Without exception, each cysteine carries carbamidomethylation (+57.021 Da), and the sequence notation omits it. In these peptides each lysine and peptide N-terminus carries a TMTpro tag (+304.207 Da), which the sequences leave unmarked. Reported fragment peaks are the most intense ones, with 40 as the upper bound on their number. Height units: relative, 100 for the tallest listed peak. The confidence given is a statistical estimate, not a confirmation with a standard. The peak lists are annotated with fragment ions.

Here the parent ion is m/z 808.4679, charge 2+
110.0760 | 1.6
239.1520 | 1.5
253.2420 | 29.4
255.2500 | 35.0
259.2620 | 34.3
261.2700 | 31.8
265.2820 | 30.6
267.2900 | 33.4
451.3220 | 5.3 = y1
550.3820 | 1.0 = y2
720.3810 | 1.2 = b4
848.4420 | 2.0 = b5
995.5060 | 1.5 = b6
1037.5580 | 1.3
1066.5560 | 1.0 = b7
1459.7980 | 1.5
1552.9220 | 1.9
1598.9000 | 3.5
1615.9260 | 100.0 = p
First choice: ETGQQFAVK [high, 90%]
PTMs: only the fixed ones
Formula: C60[13C]14H120N14[15N]4O21
Monoisotopic mass: 1614.9227 Da
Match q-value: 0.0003
Protein: Peripheral plasma membrane protein CASK (Cask, A0A8C2MG60)
Organism: Cricetulus griseus
Measured neutral mass: 1614.921 Da

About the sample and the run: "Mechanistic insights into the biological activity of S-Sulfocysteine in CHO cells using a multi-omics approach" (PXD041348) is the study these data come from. Taxonomy: Cricetulus griseus. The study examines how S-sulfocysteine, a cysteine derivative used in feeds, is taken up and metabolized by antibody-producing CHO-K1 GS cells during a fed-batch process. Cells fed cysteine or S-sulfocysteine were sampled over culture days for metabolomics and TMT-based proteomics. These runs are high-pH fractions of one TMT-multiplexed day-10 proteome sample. Conditions of this sample: run type: fraction series; strain: CHO-K1 GS; material: cells; extract: tryptic peptides, high pH reversed-phase fraction; fraction: fraction 3. Proteolysis: trypsin. Data acquired on timsTOF Pro.